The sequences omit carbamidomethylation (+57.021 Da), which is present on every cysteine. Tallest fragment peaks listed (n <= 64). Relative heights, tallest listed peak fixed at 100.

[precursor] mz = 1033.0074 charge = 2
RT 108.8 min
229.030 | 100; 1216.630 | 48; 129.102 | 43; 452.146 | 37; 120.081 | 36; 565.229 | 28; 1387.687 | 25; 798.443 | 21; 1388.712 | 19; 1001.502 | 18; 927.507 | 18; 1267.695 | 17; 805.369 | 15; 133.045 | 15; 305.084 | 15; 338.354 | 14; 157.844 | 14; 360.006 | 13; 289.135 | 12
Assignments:
y7: 798.443
y11: 1216.630
y13 +GN: 1387.687
b3 +[Acetyl]-M[Oxidation]DF: 452.146
b4 +L: 565.229
imm. F: 120.081
Proposed sequence: [Acetyl]-M[Oxidation]DFLLGNPFSSPVGQRIE
Posterior probability: 0.90
Mods: acetylation on the N-terminus and oxidation on M1
Elemental formula: C92H141N23O29S
Calculated mass: 2063.9986 Da
Precursor error: +0.8 ppm
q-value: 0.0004
Protein match: Target of Myb1 membrane trafficking protein (TOM1, O60784)
Taxon: Homo sapiens

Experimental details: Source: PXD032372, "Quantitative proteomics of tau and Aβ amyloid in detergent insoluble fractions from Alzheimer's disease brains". Species sampled: Homo sapiens. The peptides come from proteins digested with Lys-N. Acquisition: HCD on Orbitrap Eclipse.